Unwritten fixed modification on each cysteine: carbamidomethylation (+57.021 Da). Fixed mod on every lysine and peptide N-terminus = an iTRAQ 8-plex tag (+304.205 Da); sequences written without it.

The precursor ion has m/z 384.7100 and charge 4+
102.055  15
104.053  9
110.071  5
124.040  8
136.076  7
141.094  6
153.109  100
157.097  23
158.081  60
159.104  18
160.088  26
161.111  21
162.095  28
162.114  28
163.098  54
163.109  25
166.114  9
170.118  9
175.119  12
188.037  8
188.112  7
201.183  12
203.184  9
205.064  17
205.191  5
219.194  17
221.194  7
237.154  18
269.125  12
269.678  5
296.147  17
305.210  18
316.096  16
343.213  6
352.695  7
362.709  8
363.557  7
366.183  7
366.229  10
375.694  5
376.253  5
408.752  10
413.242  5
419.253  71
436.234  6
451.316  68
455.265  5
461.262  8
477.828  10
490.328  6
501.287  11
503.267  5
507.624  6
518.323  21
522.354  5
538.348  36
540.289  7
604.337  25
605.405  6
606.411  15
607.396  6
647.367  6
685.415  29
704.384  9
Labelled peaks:
  451.316 y1
  538.348 y2
  269.678 y2++
  685.415 y3
  343.213 y3++
  419.253 b1
  518.323 b2
  647.367 b3
  704.384 b4
  436.234 y5-H2O++
  490.328 a2
  102.055 E immonium
  104.053 M immonium
  305.210 whole tag
Peptide call: NVEGM(ox)FSK
Posterior probability: 90%
Modified residues: oxidation on M5
Theoretical neutral mass: 1534.8275 Da
Precursor mass error: -10.8 ppm
Bonds covered: 7 of 7
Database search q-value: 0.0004

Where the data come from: Sample source (organism): Phaeodactylum tricornutum. Sample conditions: material: cells. Enzyme: trypsin. Data acquired on LTQ Orbitrap Velos.